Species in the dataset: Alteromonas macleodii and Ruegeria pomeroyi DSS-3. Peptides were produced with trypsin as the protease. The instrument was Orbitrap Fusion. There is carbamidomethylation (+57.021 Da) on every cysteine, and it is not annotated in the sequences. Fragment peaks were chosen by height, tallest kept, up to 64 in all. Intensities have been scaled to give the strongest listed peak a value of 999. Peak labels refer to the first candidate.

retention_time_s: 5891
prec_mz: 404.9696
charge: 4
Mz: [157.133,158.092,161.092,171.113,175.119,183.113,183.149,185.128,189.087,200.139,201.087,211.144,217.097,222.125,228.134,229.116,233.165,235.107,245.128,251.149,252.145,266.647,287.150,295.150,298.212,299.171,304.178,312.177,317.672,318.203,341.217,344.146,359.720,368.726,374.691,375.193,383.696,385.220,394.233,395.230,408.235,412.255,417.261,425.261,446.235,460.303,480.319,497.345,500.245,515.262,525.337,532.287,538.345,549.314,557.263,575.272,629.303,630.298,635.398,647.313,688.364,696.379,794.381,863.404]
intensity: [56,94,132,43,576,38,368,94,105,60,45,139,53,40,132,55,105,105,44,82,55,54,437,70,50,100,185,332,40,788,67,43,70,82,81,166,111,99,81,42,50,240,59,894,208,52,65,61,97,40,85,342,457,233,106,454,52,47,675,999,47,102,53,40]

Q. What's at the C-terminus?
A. R, arginine.

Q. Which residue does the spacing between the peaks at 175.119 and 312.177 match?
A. Here the gap is 137.058, a match for histidine (H) with its residue mass of 137.059.

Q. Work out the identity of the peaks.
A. 175.12 y(1); 312.18 y(2); 425.26 y(3); 538.35 y(4); 635.40 y(5); 318.20 y(5)²⁺; 368.73 y(6)²⁺; 304.18 b(2); 417.26 b(3); 532.29 b(4); 266.65 b(4)²⁺; 647.31 b(5); 794.38 b(6); 158.09 y(1)-NH3; 295.15 y(2)-NH3; 408.24 y(3)-NH3; 359.72 y(6)-H2O²⁺; 287.15 b(2)-NH3; 515.26 b(4)-NH3; 629.30 b(5)-H2O; 863.40 b(7)-H2O; 161.09 ST-CO internal; 183.15 PI-CO internal; 189.09 ST internal; 211.14 PI internal; 217.10 FS-H2O internal; 229.12 LD internal; 235.11 FS internal; 251.15 LH internal; 344.15 LDD internal; 385.22 RLD internal; 500.25 RLDD internal

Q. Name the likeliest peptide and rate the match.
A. FRLDDFSTPILHR
Certainty: 0.99
Another precursor seems to contribute: LALNIIEAAER [z=3] - 185.13 b(2); 298.21 b(3); 412.26 b(4); 446.24 y(4); 525.34 b(5); 688.36 y(6)